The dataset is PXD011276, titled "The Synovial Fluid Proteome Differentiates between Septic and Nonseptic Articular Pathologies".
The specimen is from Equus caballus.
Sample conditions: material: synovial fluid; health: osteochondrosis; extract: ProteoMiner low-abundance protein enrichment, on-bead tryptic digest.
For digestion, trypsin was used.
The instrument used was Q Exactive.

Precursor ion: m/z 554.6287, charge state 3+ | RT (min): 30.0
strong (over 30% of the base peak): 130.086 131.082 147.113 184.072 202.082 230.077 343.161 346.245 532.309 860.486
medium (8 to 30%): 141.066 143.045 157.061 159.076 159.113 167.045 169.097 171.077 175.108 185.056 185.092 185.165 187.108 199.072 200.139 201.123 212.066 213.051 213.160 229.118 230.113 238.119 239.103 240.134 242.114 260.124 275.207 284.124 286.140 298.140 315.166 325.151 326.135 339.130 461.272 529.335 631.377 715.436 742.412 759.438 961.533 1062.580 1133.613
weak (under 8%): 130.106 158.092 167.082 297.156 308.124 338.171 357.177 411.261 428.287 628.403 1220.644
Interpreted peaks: [(230.077, "b2"), (343.161, "b3"), (202.082, "a2"), (131.082, "internal SA-CO"), (532.309, "y5"), (346.245, "y3"), (130.086, "y1-NH3"), (147.113, "y1"), (860.486, "y8"), (159.076, "internal SA"), (631.377, "y6"), (185.165, "internal LV-CO"), (961.533, "y9"), (200.139, "internal AK"), (201.123, "internal DL-CO"), (169.097, "internal VS-H2O"), (461.272, "y4"), (159.113, "internal VS-CO"), (325.151, "b3-H2O"), (187.108, "internal VS"), (326.135, "b3-NH3"), (275.207, "y2"), (230.113, "internal TQ"), (1062.580, "y10"), (229.118, "internal DL"), (759.438, "y7"), (141.066, "internal SA-H2O"), (260.124, "internal SAT"), (213.051, "b2-NH3"), (242.114, "internal SAT-H2O"), (315.166, "a3"), (742.412, "y7-NH3"), (286.140, "internal VAD"), (212.066, "b2-H2O"), (213.160, "internal LV"), (1133.613, "y11"), (1220.644, "y12"), (357.177, "internal VADA")]
Best candidate: NDLVSATTTQVADAKK
Reliability: very high
Mods: none | Molecular formula: C69H120N20O27 | Share of listed intensity explained: 73% | Cleavages seen: 14 of 15 | Source protein: Inter-alpha-trypsin inhibitor heavy chain 2 (ITIH2, F7DAF6) | Residues: 360-375 | Neutral mass: 1660.864 Da | Order not fixed by the main ion series: N1-D2